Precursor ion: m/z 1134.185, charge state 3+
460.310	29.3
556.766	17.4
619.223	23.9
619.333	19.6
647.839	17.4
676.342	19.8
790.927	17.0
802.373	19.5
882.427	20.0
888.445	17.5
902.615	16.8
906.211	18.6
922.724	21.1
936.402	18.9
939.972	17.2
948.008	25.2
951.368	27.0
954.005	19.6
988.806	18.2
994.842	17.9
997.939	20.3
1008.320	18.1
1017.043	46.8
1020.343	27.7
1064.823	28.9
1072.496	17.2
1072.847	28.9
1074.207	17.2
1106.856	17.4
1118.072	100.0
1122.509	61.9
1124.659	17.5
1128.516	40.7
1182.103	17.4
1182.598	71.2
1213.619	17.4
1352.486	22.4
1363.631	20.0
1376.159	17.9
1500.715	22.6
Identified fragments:
460.31	y4
619.33	y13^2
647.84	y14^2
676.34	y15^2
1118.07	y23^2
1182.10	y24^2
1376.16	y27^2
1020.34	b8-18
1352.49	b11-18
1128.52	parent-17^3
Candidate sequences:
1) (+57.02)-ESESC(+57.02)DC(+57.02)LQGFQLTHSLGGGTGSGM(+15.99)GTLLISK: 35%
Precursor neutral mass: 3399.533 Da

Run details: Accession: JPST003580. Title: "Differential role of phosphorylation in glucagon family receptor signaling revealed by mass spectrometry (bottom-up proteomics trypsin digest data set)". Origin (species): Homo sapiens. Sample conditions: strain: FreeStyle 293-F; material: cells; treatment: glucagon (1-29); dose: 1 µM; time: 10 min. The protease here was trypsin.